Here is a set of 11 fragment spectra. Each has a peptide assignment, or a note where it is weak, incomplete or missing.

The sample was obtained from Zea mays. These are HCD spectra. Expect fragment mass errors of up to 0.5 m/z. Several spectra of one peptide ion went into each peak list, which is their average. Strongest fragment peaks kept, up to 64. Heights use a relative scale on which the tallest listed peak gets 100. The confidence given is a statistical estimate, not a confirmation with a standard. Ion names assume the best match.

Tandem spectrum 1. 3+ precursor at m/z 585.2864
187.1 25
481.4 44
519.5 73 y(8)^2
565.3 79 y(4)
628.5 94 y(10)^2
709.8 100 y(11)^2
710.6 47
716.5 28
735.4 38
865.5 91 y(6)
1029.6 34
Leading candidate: HVVYAFGDHYDFRK
Confidence in the match: 90%

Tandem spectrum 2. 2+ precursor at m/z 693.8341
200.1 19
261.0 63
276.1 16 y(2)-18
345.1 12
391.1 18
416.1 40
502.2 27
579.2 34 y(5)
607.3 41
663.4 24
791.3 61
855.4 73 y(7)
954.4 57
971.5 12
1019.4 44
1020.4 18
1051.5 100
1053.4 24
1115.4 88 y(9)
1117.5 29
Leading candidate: GLTPYEFVEGM(+15.99)K
Confidence in the match: 90%

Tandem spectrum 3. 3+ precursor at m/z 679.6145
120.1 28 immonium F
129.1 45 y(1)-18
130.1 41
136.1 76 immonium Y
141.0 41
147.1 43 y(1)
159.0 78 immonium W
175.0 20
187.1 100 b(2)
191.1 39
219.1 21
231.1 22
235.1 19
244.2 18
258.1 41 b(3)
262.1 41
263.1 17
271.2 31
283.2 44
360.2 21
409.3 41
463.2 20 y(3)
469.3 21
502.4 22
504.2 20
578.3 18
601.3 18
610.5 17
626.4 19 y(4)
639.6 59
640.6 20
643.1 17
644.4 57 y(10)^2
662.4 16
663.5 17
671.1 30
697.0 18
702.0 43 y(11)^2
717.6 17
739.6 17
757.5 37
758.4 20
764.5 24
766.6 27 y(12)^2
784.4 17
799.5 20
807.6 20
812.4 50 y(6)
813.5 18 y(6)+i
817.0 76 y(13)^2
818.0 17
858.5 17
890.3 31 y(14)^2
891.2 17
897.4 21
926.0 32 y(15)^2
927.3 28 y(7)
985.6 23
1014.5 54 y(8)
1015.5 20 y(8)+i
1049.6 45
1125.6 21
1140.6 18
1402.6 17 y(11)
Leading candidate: GEAFTEDSWSDGEYC(+57.02)RK
Confidence in the match: 99%

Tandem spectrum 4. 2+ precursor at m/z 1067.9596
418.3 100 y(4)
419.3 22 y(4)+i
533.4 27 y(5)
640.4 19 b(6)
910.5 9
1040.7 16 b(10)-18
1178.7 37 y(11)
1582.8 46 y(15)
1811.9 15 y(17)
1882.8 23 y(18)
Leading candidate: HDAQTSSTETDSTQIDGDAR
Confidence in the match: 90%

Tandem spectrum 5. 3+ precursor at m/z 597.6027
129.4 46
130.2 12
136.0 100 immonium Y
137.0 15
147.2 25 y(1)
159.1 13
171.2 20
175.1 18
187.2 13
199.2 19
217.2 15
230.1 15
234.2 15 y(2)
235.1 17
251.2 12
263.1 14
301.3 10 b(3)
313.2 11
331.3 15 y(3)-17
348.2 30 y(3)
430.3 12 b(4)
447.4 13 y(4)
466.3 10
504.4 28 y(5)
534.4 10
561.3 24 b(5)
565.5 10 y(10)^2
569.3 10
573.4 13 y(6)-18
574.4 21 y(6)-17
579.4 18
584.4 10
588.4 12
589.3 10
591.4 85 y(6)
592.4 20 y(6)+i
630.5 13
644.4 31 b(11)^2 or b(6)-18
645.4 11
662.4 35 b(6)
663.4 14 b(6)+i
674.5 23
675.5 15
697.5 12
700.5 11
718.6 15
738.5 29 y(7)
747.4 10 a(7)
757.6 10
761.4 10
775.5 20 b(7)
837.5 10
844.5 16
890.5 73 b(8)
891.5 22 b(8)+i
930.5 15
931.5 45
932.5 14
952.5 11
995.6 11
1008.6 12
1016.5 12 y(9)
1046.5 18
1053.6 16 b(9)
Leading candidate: KGDEMTIDYM(+15.99)SGVNSK
Confidence in the match: 99%

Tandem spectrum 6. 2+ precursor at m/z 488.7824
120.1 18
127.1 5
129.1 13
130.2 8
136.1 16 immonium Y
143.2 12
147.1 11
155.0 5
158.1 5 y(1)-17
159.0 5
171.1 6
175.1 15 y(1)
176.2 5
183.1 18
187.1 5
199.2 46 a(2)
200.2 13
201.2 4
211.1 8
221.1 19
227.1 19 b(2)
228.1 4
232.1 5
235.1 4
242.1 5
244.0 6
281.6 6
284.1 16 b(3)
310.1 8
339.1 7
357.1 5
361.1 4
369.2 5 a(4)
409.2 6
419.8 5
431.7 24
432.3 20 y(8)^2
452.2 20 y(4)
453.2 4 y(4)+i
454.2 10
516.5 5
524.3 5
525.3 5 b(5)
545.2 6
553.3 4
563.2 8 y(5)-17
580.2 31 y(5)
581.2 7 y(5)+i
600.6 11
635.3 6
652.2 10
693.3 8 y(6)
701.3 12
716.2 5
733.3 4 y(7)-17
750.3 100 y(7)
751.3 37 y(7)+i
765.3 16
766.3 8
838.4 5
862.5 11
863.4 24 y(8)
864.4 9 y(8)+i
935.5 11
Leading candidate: ILGIQGGYR
Confidence in the match: 99%

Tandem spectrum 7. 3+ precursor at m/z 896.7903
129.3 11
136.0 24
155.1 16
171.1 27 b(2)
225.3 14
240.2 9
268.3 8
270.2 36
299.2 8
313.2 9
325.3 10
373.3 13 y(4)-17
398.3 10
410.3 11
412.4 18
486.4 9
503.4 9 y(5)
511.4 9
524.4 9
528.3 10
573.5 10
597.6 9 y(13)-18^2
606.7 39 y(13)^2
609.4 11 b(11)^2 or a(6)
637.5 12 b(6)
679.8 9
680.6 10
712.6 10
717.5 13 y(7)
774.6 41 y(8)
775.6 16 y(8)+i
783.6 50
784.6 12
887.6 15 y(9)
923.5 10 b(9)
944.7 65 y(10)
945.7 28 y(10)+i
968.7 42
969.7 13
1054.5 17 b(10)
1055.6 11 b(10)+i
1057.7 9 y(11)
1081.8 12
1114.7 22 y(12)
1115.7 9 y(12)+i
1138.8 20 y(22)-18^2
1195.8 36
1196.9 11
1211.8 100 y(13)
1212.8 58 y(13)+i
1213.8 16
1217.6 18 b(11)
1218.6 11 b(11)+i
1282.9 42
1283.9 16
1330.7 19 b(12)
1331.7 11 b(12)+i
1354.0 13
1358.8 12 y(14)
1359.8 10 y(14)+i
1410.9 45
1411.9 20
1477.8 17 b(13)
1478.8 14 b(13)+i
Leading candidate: IGHSNQGNN(+0.98)MYLFPGIGLGTLLSGAR
Confidence in the match: 40%
Next best: IGHSNQGN(+0.98)NMYLFPGIGLGTLLSGAR (prob. 35%); IGHSN(+0.98)QGNNMYLFPGIGLGTLLSGAR (prob. 15%); IGHSNQ(+0.98)GNNMYLFPGIGLGTLLSGAR (prob. 10%)

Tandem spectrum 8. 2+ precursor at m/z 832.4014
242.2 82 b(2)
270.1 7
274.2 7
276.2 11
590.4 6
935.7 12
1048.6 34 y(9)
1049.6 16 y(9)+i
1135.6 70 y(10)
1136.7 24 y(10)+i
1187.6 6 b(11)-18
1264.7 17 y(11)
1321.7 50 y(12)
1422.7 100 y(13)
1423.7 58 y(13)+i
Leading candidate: IQTGESNTVDC(+57.02)IQAK
Confidence in the match: 90%

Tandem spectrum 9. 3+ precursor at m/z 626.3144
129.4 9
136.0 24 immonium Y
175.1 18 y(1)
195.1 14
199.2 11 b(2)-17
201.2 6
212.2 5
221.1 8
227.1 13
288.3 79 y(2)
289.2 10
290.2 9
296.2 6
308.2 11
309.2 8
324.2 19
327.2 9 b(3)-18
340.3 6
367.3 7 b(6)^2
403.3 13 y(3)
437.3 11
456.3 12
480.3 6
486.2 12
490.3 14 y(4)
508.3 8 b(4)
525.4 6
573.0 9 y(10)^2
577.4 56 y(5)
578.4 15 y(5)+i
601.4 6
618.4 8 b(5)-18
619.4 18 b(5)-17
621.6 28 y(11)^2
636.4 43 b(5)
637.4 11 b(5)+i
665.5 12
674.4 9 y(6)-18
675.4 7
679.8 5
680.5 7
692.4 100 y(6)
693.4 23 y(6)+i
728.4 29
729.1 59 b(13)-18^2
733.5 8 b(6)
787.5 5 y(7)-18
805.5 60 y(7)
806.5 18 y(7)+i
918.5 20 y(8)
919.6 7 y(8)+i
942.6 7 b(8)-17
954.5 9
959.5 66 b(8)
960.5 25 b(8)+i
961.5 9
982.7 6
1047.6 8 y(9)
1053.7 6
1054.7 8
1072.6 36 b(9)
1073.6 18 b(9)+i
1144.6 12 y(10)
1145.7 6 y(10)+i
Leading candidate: KSEYQPPEILDSSDLR
Confidence in the match: 99%

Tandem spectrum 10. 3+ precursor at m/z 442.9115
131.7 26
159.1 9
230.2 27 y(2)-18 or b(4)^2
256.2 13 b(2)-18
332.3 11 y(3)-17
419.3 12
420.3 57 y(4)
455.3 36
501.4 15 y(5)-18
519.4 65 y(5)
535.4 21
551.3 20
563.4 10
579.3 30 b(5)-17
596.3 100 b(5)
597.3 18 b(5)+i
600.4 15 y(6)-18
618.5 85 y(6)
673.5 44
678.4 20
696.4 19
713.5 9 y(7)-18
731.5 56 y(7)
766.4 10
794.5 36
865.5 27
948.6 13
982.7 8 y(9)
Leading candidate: IC(+57.02)ANHLVVATTK
Confidence in the match: 90%

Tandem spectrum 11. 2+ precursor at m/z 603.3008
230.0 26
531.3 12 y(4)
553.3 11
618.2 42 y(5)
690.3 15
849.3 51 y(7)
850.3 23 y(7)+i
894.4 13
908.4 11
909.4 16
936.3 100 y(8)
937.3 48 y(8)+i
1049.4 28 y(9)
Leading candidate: GVLSC(+57.02)ASQEVR
Confidence in the match: 99%